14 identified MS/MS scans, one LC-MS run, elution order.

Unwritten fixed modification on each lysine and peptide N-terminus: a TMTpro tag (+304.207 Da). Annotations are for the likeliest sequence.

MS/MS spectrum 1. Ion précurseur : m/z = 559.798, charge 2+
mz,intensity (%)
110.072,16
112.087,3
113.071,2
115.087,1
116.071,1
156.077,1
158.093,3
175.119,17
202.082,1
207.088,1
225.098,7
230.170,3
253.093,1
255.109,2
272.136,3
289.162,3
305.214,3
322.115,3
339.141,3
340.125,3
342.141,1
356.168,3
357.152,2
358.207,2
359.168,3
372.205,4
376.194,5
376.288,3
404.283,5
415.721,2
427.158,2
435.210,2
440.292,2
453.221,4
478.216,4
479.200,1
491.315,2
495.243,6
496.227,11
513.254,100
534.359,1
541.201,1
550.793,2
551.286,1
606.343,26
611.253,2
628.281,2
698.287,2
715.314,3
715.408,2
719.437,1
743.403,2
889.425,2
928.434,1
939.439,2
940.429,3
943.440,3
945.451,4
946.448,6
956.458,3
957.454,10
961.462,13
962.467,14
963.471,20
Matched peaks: y1 +R 175.12, y2 +N 289.16, y3 +S 376.19, y4 +H 513.25, y5 +D 628.28, y6 +S 715.31, b1 +V 404.28, b2 +S 491.32, b3 +D 606.34, b4 +H 743.40, b4^2 372.21, b5^2 +S 415.72, y1-17 158.09, y2-17 272.14, y3-17 359.17, y4-18 495.24, y4-17 496.23, y5-17 611.25, y6-17 698.29, a1 376.29, a4 715.41, p-18^2 550.79, p-17^2 551.29, int(SN) 202.08, int(HS-18) 207.09, int(HS) 225.10, int(DH) 253.09, int(SDH-18) 322.12, int(HSN) 339.14, int(SDH) 340.13, int(SDHS) 427.16, immonium H 110.07, immonium R-17 112.09, cleaved tag 305.21
What it could be:
1) VSDHSNR: very strong, 99%
Bonds covered: 6 of 6
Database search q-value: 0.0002
Source protein: Protein transport protein Sec31A (Sec31a, Q3UPL0)
Taxon: Mus musculus
Observed mass: 1117.581 Da

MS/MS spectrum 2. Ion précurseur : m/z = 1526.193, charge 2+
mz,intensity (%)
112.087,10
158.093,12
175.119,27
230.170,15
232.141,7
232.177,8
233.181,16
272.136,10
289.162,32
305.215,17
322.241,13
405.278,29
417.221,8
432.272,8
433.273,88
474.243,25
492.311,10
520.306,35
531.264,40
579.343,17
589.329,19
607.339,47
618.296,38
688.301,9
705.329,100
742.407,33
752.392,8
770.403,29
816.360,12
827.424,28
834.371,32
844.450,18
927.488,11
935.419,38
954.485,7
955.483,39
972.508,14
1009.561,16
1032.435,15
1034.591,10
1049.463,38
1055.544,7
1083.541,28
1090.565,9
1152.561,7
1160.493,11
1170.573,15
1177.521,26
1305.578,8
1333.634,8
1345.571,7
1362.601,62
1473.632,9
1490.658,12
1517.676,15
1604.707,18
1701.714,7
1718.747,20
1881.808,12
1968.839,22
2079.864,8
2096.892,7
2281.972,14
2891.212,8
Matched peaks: y1 +R 175.12, y2 +G 232.14, y3 +G 289.16, y4 +Q 417.22, y5 +G 474.24, y6 +G 531.26, y7 +S 618.30, y8 +S 705.33, y9 +E 834.37, y10 +T 935.42, y11 +N 1049.46, y12 +Q 1177.52, y13 +Q 1305.58, y14 +G 1362.60, y15 +Q 1490.66, y16 +N 1604.71, y17 +N 1718.75, y18 +Y 1881.81, y19 +S 1968.84, y20 +Q 2096.89, y22 +GQ 2281.97, b1 +Q 433.27, b2 +S 520.31, b3 +S 607.34, b4 +Y 770.40, b5 +G 827.42, b6 +Q 955.48, b7 +Q 1083.54, b8 +S 1170.57, b9 +Y 1333.63, y1-17 158.09, y3-17 272.14, y8-17 688.30, y9-18 816.36, y11-17 1032.44, y12-17 1160.49, y14-17 1345.57, y15-17 1473.63, y17-17 1701.71, y20-17 2079.86, b3-18 589.33, b4-18 752.39, b8-18 1152.56, a1 405.28, a2 492.31, a3 579.34, a4 742.41, a6 927.49, a7 1055.54, p-17^2 1517.68, immonium R-17 112.09, cleaved tag 305.22
What it could be:
1) QSSYGQQSYNNQGQQNTESSGGQGGR: very strong, 99%
Bonds covered: 25 of 25
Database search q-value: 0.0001
Observed mass: 3050.371 Da

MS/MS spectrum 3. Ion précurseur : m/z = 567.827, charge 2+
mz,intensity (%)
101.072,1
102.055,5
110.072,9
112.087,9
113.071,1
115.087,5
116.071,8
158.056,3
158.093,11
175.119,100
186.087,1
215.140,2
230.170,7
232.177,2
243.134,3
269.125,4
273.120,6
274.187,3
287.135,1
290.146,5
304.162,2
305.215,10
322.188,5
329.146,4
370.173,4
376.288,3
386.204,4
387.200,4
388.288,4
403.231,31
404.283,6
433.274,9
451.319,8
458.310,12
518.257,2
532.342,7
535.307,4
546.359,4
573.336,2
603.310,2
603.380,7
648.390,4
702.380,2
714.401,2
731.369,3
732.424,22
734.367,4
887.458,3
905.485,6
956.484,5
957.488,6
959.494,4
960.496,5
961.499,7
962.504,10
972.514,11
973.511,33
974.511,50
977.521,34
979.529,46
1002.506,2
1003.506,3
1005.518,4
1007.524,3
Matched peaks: y1 +R 175.12, y2 +D 290.15, y3 +I 403.23, y5 +AE 603.31, y6 +Q 731.37, b1 +V 404.28, b2 +Q 532.34, b3 +A 603.38, b4 +E 732.42, y1-17 158.09, y2-17 273.12, y3-17 386.20, a1 376.29, int(QAE) 329.15, immonium Q 101.07, immonium E 102.06, immonium R-17 112.09, cleaved tag 305.22
What it could be:
1) VQAEIDR: very strong, 99%
Bonds covered: 6 of 6
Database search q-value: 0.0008
Observed mass: 1133.639 Da

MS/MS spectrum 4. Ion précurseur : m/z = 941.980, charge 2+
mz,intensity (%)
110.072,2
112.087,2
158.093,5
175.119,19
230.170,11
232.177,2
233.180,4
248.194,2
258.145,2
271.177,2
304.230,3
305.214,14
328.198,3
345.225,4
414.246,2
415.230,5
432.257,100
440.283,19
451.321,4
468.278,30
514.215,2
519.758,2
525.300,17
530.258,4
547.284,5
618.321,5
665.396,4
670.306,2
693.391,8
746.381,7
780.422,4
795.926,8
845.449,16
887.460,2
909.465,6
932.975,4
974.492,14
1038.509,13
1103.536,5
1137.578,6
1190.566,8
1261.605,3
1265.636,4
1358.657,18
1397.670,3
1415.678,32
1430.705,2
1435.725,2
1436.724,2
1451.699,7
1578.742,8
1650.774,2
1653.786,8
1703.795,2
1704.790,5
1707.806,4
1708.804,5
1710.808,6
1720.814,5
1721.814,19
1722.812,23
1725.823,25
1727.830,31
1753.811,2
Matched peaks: y1 +R 175.12, y3 +GI 345.23, y4 +S 432.26, y5 +D 547.28, y6 +A 618.32, y7 +Q 746.38, y8 +V 845.45, y9 +E 974.49, y10 +E 1103.54, y11 +S 1190.57, y12 +A 1261.61, y13 +P 1358.66, y14 +G 1415.68, b1 +Y 468.28, b2 +G 525.30, b4 +PA 693.39, b5 +S 780.42, b6 +E 909.47, b7 +E 1038.51, b8 +V 1137.58, b9 +Q 1265.64, b11 +AD 1451.70, y1-17 158.09, y2-17 271.18, y3-17 328.20, y4-18 414.25, y4-17 415.23, y5-17 530.26, y14-18 1397.67, a1 440.28, a4 665.40, p-18^2 932.98, int(SGI) 258.15, int(PASEE) 514.22, immonium R-17 112.09, cleaved tag 305.21
What it could be:
1) YGPASEEVQADSGIR: very strong, 99%
Bonds covered: 13 of 14
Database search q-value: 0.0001
Source protein: Rho guanine nucleotide exchange factor 12 (Arhgef12, Q8R4H2)
Taxon: Mus musculus
Observed mass: 1881.945 Da

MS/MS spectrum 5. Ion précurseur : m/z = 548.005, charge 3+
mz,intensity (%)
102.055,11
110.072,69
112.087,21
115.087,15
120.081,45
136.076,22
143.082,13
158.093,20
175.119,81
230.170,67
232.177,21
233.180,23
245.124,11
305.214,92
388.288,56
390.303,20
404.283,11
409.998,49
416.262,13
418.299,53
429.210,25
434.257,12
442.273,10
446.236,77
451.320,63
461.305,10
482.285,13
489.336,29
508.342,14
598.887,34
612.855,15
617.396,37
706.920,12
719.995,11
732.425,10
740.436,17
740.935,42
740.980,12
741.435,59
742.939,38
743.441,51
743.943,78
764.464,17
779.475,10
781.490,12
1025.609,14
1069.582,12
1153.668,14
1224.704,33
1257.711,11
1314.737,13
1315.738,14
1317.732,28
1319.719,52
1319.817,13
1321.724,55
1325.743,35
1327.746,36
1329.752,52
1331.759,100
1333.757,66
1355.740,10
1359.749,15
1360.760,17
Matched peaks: y1 +R 175.12, y4 +PSS 446.24, y6 +FK 1025.61, y7 +Q 1153.67, y8 +A 1224.70, y8^2 612.86, b1 +L 418.30, b2 +A 489.34, b3 +Q 617.40, b4 +F 764.46, b5^2 +K 598.89, y1-17 158.09, y2-17 245.12, y4-17 429.21, a1 390.30, int(AQFK) 779.48, immonium R-17 112.09, immonium F 120.08, cleaved tag 305.21
What it could be:
1) LAQFKPSSR: very strong, 99%
Bonds covered: 6 of 8
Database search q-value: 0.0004
Source protein: Calcium-independent phospholipase A2-gamma (Pnpla8, Q8K1N1)
Taxon: Mus musculus
Observed mass: 1640.993 Da

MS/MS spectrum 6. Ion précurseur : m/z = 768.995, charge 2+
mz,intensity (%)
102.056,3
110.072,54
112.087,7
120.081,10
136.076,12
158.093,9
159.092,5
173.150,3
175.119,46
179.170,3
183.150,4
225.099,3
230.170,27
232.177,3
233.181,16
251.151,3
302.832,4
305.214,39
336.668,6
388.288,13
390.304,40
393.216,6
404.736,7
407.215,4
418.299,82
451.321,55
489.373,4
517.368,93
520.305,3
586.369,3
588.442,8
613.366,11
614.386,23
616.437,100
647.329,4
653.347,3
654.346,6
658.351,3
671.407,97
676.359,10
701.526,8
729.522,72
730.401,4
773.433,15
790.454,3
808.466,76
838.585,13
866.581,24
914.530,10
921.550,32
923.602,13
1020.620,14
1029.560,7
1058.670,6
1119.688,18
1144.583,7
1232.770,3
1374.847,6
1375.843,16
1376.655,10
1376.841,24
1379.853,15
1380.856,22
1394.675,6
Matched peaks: y1 +K 451.32, y2 +Y 614.39, y3 +G 671.41, y4 +H 808.47, y4^2 404.74, y5 +L 921.55, y6 +V 1020.62, y7 +V 1119.69, b1 +I 418.30, b2 +V 517.37, b3 +V 616.44, b4 +L 729.52, b5 +H 866.58, b6 +G 923.60, y4-18 790.45, a1 390.30, a2 489.37, a3 588.44, a4 701.53, a5 838.59, int(LH) 251.15, immonium H 110.07, immonium Y 136.08, cleaved tag 305.21
What it could be:
1) IVVLHGYK: very strong, 99%
Bonds covered: 7 of 7
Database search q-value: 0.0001
Source protein: Cytochrome P450 2E1 (Cyp2e1, Q05421)
Taxon: Mus musculus
Observed mass: 1535.975 Da

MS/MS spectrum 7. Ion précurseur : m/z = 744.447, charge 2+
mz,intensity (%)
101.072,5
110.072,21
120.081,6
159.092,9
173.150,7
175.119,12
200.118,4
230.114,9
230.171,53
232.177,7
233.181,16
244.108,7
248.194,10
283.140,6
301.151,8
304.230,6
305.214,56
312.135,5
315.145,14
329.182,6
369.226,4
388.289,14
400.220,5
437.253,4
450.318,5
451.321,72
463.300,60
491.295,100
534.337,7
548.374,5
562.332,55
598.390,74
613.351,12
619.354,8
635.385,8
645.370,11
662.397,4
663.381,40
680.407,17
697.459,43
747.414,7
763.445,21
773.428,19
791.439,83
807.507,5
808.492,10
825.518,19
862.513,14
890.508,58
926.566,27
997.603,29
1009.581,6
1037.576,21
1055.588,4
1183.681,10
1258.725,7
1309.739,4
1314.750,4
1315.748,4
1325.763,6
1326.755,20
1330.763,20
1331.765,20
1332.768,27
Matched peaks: y1 +K 451.32, y2 +F 598.39, y3 +V 697.46, y4 +Q 825.52, y5 +T 926.57, y6 +A 997.60, b1 +W 491.30, b2 +A 562.33, b3 +T 663.38, b4 +Q 791.44, b5 +V 890.51, b6 +F 1037.58, y4-18 807.51, y4-17 808.49, b3-18 645.37, b4-18 773.43, a1 463.30, a2 534.34, a3 635.39, a4 763.45, a5 862.51, a6 1009.58, int(TQ) 230.11, int(ATQ-18) 283.14, int(ATQ) 301.15, int(TQV) 329.18, int(ATQV) 400.22, immonium Q 101.07, immonium F 120.08, immonium W 159.09, cleaved tag 305.21
What it could be:
1) WATQVFK: very strong, 99%
Bonds covered: 6 of 6
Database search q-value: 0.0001
Observed mass: 1486.879 Da

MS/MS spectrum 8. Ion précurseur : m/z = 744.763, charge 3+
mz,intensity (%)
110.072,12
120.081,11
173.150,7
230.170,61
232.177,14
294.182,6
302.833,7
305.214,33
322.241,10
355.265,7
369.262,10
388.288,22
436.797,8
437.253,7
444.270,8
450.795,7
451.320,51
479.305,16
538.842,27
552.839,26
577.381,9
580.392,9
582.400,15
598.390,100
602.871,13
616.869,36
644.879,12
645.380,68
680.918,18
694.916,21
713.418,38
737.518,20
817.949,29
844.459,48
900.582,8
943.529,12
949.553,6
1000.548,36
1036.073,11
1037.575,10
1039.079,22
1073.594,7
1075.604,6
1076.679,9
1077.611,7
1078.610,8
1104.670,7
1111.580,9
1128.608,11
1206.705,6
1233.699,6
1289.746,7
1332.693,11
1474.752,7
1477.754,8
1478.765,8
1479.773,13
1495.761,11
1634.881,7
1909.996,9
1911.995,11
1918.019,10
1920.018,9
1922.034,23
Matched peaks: y1 +K 451.32, y2 +F 598.39, y3 +D 713.42, y4 +M 844.46, y5 +V 943.53, y6 +G 1000.55, y7 +Q 1128.61, y9 +GF 1332.69, y10 +Y 1495.76, b1 +K 737.52, b1^2 369.26, b2 +Y 900.58, b2^2 450.80, b3^2 +G 479.31, b4 +F 1104.67, b4^2 552.84, b5^2 +Q 616.87, b6 +G 1289.75, b6^2 645.38, b7^2 +V 694.92, b9 +MD 1634.88, b9^2 817.95, y7-17 1111.58, y10-18 1477.75, a4 1076.68, immonium F 120.08, cleaved tag 305.21, y10-18 iso1 1478.77, y10-18 iso2 1479.77
What it could be:
1) KYGFQGVMDFK: very strong, 99%
Bonds covered: 10 of 10
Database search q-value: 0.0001
Source protein: Phytanoyl-CoA dioxygenase, peroxisomal (Phyh, O35386)
Taxon: Mus musculus
Observed mass: 2231.267 Da

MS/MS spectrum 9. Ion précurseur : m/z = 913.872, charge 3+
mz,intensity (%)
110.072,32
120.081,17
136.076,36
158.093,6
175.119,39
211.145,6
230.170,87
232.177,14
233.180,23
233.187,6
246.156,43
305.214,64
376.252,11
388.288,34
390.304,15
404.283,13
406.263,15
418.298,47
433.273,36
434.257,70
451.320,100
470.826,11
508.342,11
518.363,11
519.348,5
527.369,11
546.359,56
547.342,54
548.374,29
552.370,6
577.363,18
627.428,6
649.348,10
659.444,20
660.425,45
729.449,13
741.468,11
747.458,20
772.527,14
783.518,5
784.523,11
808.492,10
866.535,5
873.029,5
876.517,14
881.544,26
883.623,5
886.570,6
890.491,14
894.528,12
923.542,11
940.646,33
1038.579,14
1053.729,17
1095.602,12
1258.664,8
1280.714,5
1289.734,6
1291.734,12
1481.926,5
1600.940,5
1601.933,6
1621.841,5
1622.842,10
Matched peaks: y1 +K 451.32, y2 +K 883.62, y3 +G 940.65, y3^2 470.83, y4 +L 1053.73, y4^2 527.37, y6^2 +SL 627.43, y9 +GGN 1481.93, y9^2 741.47, y13^2 923.54, b1 +E 434.26, b2 +I 547.34, b3 +I 660.43, b4 +S 747.46, b5 +F 894.53, b7 +GS 1038.58, b8 +G 1095.60, b9 +Y 1258.66, b4-18 729.45, b5-18 876.52, a1 406.26, a2 519.35, a5 866.54, immonium F 120.08, immonium Y 136.08, cleaved tag 305.21
What it could be:
1) EIISFGSGYGGNSLLGKK: very strong, 99%
Bonds covered: 13 of 17
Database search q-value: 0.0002
Source protein: Phosphoenolpyruvate carboxykinase, cytosolic [GTP] (Pck1, Q9Z2V4)
Taxon: Mus musculus
Observed mass: 2738.594 Da

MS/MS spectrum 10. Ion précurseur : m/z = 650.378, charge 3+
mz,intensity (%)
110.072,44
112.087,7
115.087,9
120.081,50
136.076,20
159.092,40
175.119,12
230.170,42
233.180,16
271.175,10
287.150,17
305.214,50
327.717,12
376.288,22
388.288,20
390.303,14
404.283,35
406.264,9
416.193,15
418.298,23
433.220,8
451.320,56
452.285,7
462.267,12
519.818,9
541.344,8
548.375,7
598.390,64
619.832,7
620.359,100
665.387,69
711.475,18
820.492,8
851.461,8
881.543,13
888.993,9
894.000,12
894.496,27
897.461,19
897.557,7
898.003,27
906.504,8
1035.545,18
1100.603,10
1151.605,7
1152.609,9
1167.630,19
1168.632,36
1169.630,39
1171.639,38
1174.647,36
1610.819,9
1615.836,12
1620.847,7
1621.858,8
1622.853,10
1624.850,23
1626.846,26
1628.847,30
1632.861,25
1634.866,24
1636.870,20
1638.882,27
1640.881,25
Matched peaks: y1 +K 451.32, y2 +F 598.39, y3 +I 711.48, y4 +W 897.56, y7^2 +FRE 665.39, b1 +V 404.28, b3 +TD 620.36, b5^2 +FR 462.27, b7^2 +EW 619.83, b5-17 906.50, b6-17 1035.55, a1 376.29, int(FRE) 433.22, immonium R-17 112.09, immonium F 120.08, immonium W 159.09, cleaved tag 305.21
What it could be:
1) VTDFREWIFK: very strong, 99%
Bonds covered: 7 of 9
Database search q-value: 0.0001
Source protein: Serine protease hepsin (Hpn, O35453)
Taxon: Mus musculus
Observed mass: 1948.112 Da

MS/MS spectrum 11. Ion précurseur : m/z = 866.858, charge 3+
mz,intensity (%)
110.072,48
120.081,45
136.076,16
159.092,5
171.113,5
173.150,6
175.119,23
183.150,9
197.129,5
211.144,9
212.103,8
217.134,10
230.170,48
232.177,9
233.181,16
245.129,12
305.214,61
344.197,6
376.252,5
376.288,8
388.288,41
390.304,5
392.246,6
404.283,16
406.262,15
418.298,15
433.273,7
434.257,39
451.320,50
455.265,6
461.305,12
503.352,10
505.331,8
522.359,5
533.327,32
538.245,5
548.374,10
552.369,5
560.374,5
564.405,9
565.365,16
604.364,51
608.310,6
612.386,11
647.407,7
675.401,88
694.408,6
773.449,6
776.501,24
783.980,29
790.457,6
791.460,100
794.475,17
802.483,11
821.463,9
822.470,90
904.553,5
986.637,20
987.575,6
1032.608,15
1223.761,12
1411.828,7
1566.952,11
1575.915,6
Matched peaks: y1 +K 451.32, y2 +N 565.37, y3 +E 694.41, y4 +P 791.46, y5 +K 1223.76, y5^2 612.39, y8 +PFV 1566.95, y8^2 783.98, b1 +E 434.26, b2 +V 533.33, b3 +A 604.36, b4 +A 675.40, b5 +F 822.47, b7 +PL 1032.61, b11^2 904.55, y4-18 773.45, a1 406.26, a2 505.33, a4 647.41, a5 794.48, int(VA) 171.11, int(PL-28) 183.15, int(PL) 211.14, int(FP-28) 217.13, int(FP) 245.13, int(PFV) 344.20, int(FPLP) 455.27, int(PFVK) 776.50, int(PLPFVK) 986.64, immonium F 120.08, cleaved tag 305.21
What it could be:
1) EVAAFPLPFVKPENK: very strong, 99%
Bonds covered: 11 of 14
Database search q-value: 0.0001
Source protein: Glycine dehydrogenase (decarboxylating), mitochondrial (Gldc, Q91W43)
Taxon: Mus musculus
Observed mass: 2597.552 Da

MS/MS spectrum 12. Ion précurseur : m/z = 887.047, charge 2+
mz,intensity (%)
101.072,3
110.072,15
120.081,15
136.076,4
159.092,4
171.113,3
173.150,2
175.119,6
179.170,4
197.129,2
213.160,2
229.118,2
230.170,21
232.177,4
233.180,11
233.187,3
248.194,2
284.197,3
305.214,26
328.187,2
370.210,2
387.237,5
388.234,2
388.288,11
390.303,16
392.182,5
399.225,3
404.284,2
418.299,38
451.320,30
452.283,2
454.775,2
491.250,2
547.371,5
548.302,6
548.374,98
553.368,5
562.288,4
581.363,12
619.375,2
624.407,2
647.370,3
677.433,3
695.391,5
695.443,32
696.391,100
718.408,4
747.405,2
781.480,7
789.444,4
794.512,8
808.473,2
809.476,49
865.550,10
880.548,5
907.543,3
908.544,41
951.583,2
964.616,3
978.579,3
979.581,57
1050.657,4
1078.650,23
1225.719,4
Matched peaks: y1 +K 451.32, y2 +P 548.37, y3 +F 695.44, y4 +V 794.51, y5 +A 865.55, y6 +V 964.62, b1 +L 418.30, b2 +Y 581.36, b3 +D 696.39, b4 +I 809.48, b5 +V 908.54, b6 +A 979.58, b7 +V 1078.65, b8 +F 1225.72, y3-18 677.43, a1 390.30, a2 553.37, a4 781.48, a5 880.55, a6 951.58, a7 1050.66, int(VA) 171.11, int(IV) 213.16, int(DI) 229.12, int(IVA) 284.20, int(DIV) 328.19, int(YDI) 392.18, int(DIVA) 399.23, int(YDIV) 491.25, immonium F 120.08, immonium Y 136.08, cleaved tag 305.21
What it could be:
1) LYDIVAVFPK: very strong, 99%
Bonds covered: 9 of 9
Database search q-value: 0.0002
Source protein: Ribonuclease P protein subunit p30 (Rpp30, O88796)
Taxon: Mus musculus
Observed mass: 1772.079 Da

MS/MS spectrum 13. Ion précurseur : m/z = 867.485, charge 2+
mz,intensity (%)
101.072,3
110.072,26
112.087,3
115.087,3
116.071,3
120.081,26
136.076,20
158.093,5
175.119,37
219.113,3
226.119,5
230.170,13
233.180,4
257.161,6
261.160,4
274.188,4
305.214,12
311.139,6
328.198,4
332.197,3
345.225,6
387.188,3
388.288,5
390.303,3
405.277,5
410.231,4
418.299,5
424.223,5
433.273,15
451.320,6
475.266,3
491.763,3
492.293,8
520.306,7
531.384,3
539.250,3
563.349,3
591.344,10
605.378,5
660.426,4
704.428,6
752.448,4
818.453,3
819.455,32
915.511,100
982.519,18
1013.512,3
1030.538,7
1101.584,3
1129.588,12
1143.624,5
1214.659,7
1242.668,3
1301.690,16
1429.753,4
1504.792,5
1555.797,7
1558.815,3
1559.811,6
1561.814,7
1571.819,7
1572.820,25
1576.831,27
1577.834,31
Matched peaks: y1 +R 175.12, y2 +V 274.19, y3 +A 345.23, y4 +F 492.29, y5 +L 605.38, y6 +F 752.45, y7 +Y 915.51, y8 +D 1030.54, y9 +L 1143.62, y10 +A 1214.66, y11 +S 1301.69, b1 +Q 433.27, b2 +S 520.31, b3 +A 591.34, b4 +L 704.43, b5 +D 819.46, b6 +Y 982.52, b7 +F 1129.59, b8 +L 1242.67, y1-17 158.09, y2-17 257.16, y3-17 328.20, y4-17 475.27, y8-17 1013.51, a1 405.28, a3 563.35, int(FA) 219.11, int(FL) 261.16, int(YF) 311.14, int(LFA) 332.20, int(SALD) 387.19, int(YFL) 424.22, int(LDYF) 539.25, immonium Q 101.07, immonium R-17 112.09, immonium F 120.08, immonium Y 136.08, cleaved tag 305.21
What it could be:
1) QSALDYFLFAVR: very strong, 99%
Bonds covered: 11 of 11
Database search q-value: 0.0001
Source protein: Opioid growth factor receptor (Ogfr, Q99PG2)
Taxon: Mus musculus
Observed mass: 1732.955 Da

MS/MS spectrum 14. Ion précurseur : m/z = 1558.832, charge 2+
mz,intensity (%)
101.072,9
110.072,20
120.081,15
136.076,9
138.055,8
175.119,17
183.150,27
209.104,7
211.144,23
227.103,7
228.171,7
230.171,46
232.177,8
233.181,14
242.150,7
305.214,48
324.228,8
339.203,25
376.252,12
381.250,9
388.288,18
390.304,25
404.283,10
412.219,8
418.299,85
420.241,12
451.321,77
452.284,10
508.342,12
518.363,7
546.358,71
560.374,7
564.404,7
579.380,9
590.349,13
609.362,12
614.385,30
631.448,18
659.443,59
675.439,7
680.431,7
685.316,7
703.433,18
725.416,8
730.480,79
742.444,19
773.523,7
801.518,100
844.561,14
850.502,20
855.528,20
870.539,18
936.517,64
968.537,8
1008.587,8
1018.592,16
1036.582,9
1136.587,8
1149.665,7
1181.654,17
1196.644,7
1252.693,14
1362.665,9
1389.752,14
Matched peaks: y1 +K 451.32, y2 +G 508.34, y3 +A 579.38, y4 +T 680.43, y7 +SSN 968.54, y9 +DI 1196.64, b1 +D 420.24, b3 +LG 590.35, b4 +I 703.43, b5 +F 850.50, b6 +W 1036.58, b7 +L 1149.67, a4 675.44, a6 1008.59, immonium F 120.08, cleaved tag 305.21
What it could be:
1) DLGIFWLNAAETWVDISSNTAGK: very strong, 99%
Bonds covered: 12 of 22
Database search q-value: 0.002
Source protein: Neutral alpha-glucosidase AB (Ganab, Q8BHN3)
Taxon: Mus musculus
Observed mass: 3115.649 Da

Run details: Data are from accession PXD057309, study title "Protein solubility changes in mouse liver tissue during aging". The sample analysed here came from Mus musculus. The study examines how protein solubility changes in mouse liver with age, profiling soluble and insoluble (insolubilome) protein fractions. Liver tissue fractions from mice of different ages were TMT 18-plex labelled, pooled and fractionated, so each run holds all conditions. Liver fractions run on short gels, in-gel trypsin digestion, TMT 18-plex labelling, pooled, basic pH reverse-phase offline fractionation, nano C18 acidic LC-MS/MS (90 min) in data-dependent HCD mode. Sample details: run type: fraction series; material: liver; fraction: 15. For digestion, trypsin was used. Spectra were recorded on Orbitrap Exploris 480 using HCD fragmentation.